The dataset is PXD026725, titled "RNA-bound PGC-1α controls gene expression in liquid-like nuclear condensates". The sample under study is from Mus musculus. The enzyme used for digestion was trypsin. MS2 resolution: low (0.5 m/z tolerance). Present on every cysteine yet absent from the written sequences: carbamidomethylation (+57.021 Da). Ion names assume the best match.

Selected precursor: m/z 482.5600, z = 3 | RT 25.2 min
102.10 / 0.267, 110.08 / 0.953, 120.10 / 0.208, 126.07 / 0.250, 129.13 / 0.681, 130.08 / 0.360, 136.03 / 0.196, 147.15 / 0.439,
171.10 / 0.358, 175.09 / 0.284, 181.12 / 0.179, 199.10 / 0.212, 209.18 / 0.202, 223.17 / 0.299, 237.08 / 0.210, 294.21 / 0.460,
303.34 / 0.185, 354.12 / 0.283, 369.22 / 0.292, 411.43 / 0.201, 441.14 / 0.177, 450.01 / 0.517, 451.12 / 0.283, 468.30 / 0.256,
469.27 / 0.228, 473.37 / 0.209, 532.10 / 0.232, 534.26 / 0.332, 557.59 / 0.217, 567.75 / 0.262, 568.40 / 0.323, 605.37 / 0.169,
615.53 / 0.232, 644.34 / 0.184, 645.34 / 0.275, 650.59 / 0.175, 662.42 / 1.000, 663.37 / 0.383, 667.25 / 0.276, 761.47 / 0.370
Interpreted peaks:
662.42 → y5
110.08 → imm H
129.13 → y1-H2O
450.01 → y7^2
294.21 → y2
147.15 → y1
663.37 → y5 M+1
761.47 → y6
667.25 → b6-H2O
645.34 → y5-NH3
102.10 → a1
567.75 → b10-H2O^2
615.53 → y10^2
199.10 → b2-H2O
120.10 → imm F
644.34 → y5-H2O
Candidate: ESDSEHVPRDFK
ID confidence: very high
Formula: C61H92N18O23
Calculated monoisotopic mass: 1444.6583 Da
Share of listed intensity explained: 53%
Bond coverage: 6 of 11
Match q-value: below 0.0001
Source protein: Kinectin (Ktn1, Q61595)
Position in protein: 74-85
Species: Mus musculus